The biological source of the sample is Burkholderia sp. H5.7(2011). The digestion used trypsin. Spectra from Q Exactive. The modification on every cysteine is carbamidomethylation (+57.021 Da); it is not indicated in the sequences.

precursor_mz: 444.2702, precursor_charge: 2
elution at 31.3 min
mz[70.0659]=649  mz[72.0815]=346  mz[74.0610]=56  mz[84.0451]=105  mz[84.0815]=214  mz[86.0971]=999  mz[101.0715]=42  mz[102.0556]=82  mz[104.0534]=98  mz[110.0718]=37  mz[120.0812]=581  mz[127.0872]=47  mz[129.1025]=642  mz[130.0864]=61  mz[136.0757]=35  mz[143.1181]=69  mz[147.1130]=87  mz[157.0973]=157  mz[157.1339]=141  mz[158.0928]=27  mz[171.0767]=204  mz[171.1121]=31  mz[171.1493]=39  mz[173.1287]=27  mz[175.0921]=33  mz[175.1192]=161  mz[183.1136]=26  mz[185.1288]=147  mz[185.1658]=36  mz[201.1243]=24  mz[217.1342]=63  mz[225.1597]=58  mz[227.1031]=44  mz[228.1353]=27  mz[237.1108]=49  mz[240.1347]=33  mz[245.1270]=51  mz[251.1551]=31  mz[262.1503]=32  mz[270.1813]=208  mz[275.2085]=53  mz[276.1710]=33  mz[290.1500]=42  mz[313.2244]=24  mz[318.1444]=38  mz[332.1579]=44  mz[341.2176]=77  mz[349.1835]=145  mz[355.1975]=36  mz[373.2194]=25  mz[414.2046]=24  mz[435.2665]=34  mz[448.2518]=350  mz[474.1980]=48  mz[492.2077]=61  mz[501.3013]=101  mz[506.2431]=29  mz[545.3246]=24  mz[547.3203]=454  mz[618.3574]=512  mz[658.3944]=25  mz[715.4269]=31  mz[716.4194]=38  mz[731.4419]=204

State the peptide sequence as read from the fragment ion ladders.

A precursor at m/z 444.2702 with charge 2+ means a neutral mass of 886.526 Da.

Starting from water plus a proton (19.018), the y series reads from the C-terminus:
y1 175.1192: +156.1014 = R
y2 262.1503: +87.0311 = S
y3 349.1835: +87.0332 = S
y4 448.2518: +99.0683 = V
y5 547.3203: +99.0685 = V
y6 618.3574: +71.0371 = A
y7 731.4419: +113.0845 = L/I
End of the y ladder to MH+: 156.09 = a gap, perhaps R, or G + V

b series, read from the N-terminus, starting from a proton (1.007):
b ion 157.0973: +156.0900 = a gap, perhaps R, or G + V
b ion 270.1813: +113.0840 = L/I
b ion 341.2176: +71.0363 = A

From these steps alone: [156.0900 Da]LAVVSSR. L is written for L/I.

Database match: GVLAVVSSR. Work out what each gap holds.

Gap 156.0900 -> GV (156.090)
The whole peptide comes to 886.524 Da, against 886.526 measured.

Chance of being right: 99%
Interpreted peaks: 175.1192 (y(1)), 262.1503 (y(2)), 349.1835 (y(3)), 448.2518 (y(4)), 547.3203 (y(5)), 618.3574 (y(6)), 731.4419 (y(7)), 157.0973 (b(2)), 270.1813 (b(3)), 341.2176 (b(4)), 158.0928 (y(1)-NH3), 245.1270 (y(2)-NH3), 332.1579 (y(3)-NH3), 129.1025 (a(2)), 313.2244 (a(4)), 435.2665 (parent-H2O(2+)), 143.1181 (int AV-CO), 157.1339 (int LA-CO), 171.1121 (int AV), 185.1288 (int LA), 72.0815 (imm(V)), 86.0971 (imm(L/I))